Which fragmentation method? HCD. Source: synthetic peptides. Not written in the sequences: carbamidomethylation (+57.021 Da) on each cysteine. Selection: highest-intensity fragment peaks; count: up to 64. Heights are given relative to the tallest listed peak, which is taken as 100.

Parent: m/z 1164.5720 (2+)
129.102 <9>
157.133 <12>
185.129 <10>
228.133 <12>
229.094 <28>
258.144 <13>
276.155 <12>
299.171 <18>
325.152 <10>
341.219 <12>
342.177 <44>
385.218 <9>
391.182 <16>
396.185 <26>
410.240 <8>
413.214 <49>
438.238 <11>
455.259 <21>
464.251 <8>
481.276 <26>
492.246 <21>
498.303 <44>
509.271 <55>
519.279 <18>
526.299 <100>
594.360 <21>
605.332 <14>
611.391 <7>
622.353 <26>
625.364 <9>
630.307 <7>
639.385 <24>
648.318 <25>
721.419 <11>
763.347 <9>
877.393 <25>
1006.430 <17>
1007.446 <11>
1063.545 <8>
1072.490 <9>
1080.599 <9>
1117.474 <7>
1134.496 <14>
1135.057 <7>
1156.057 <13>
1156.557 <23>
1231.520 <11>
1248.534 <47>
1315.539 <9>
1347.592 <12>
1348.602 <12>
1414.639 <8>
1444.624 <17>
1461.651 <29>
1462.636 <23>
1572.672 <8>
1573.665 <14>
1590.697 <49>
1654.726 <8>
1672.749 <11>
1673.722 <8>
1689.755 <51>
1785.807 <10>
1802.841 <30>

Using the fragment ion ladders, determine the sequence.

A precursor at m/z 1164.5720 with charge 2+ means a neutral mass of 2327.129 Da.

y series, C-terminal end first, starting from the mass of water plus a proton (19.018):
y2 276.155: +257.137 = a gap consistent with E + K, or R + T
y3 391.182: +115.027 = D
y4 519.279: +128.097 = K
y5 648.318: +129.039 = E
y6 763.347: +115.029 = D
y7 877.393: +114.046 = N
y8 1006.430: +129.037 = E
y9 1134.496: +128.066 = Q
y10 1248.534: +114.038 = N
y11 1347.592: +99.058 = V
y12 1461.651: +114.059 = N
y13 1590.697: +129.046 = E
y14 1689.755: +99.058 = V
y15 1802.841: +113.086 = L/I
Going from the last y ion to the whole peptide (MH+): 525.30 = an open gap

b ions, from the N-terminus, starting at a proton (1.007):
b2 185.129: +184.122 = a gap consistent with A + L/I
b3 299.171: +114.042 = N
b4 413.214: +114.043 = N
b5 526.299: +113.085 = L/I
b6 639.385: +113.086 = L/I
b? 1080.599: +441.214 = an open gap

The steps fix <184.122>NNLLVENVNQENDEKD<257.137>, where a mass stands for residues that they leave open. Any L could be I.

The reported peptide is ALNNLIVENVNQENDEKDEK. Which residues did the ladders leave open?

Gap 184.122 -> AL (184.121)
Gap 257.137 -> EK (257.138)
The whole peptide comes to 2327.124 Da, against 2327.129 measured.

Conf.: near certain
Explained peaks: {"y1-H2O+": 129.102, "a2+": 157.133, "b2+": 185.129, "internal LN": 228.133, "internal NN": 229.094, "y2-H2O+": 258.144, "y2+": 276.155, "b3+": 299.171, "internal NLI": 341.219, "internal LNN": 342.177, "a4+": 385.218, "y3+": 391.182, "b4-NH3+": 396.185, "b4+": 413.214, "internal LNNL": 455.259, "a5+": 498.303, "b5-NH3+": 509.271, "y4+": 519.279, "b5+": 526.299, "a6+": 611.391, "b6-NH3+": 622.353, "y5-H2O+": 630.307, "b6+": 639.385, "y5+": 648.318, "b7-NH3+": 721.419, "y6+": 763.347, "y7+": 877.393, "y8+": 1006.430, "b10+": 1080.599, "y9-NH3+": 1117.474, "y9+": 1134.496, "prec-NH3++": 1156.057, "prec-NH3++ 13C": 1156.557, "y10-NH3+": 1231.520, "y10+": 1248.534, "y11+": 1347.592, "y11+ 13C": 1348.602, "y12-NH3+": 1444.624, "y12+": 1461.651, "y13-H2O+": 1572.672, "y13-NH3+": 1573.665, "y13+": 1590.697, "y14-NH3+": 1672.749, "y14+": 1689.755, "y15-NH3+": 1785.807, "y15+": 1802.841}